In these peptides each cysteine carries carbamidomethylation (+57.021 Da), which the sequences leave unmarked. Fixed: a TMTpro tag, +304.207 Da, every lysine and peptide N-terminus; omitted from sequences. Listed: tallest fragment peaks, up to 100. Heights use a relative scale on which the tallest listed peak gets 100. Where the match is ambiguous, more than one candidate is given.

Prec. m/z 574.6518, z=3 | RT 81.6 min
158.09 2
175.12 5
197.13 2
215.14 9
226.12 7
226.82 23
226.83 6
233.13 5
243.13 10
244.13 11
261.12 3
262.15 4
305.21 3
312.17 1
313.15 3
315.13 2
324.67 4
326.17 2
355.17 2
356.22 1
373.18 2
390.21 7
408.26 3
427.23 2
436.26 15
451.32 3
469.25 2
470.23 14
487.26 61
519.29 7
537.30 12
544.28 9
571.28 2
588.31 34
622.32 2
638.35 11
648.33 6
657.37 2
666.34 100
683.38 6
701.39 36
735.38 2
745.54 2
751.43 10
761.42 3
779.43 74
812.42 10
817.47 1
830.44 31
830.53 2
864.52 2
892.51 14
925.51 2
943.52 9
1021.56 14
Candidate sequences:
1. MTELLELTPQSR - 0.99
Modifications: only the fixed ones
Elemental formula: C68[13C]7H129N17[15N]2O24S
Precursor mass error: -1.1 ppm
Backbone bonds with an ion: 11 of 11
Precursor neutral mass: 1720.934 Da
Explained peaks:
* 175.12 = y1
* 262.15 = y2
* 390.21 = y3
* 487.26 = y4
* 244.13 = y4^2
* 588.31 = y5
* 701.39 = y6
* 830.44 = y7
* 943.52 = y8
* 436.26 = b1
* 537.30 = b2
* 666.34 = b3
* 779.43 = b4
* 892.51 = b5
* 1021.56 = b6
* 158.09 = y1-17
* 373.18 = y3-17
* 469.25 = y4-18
* 470.23 = y4-17
* 571.28 = y5-17
* 683.38 = y6-18
* 812.42 = y7-18
* 925.51 = y8-18
* 519.29 = b2-18
* 648.33 = b3-18
* 761.42 = b4-18
* 408.26 = a1
* 638.35 = a3
* 751.43 = a4
* 864.52 = a5
* 197.13 = int. LT-18
* 215.14 = int. LT
* 226.12 = int. PQ
* 243.13 = int. EL
* 313.15 = int. PQS
* 356.22 = int. ELL
* 305.21 = tag ion

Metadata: The peptides come from proteins digested with trypsin. Mass spectrometer: Orbitrap Fusion Lumos.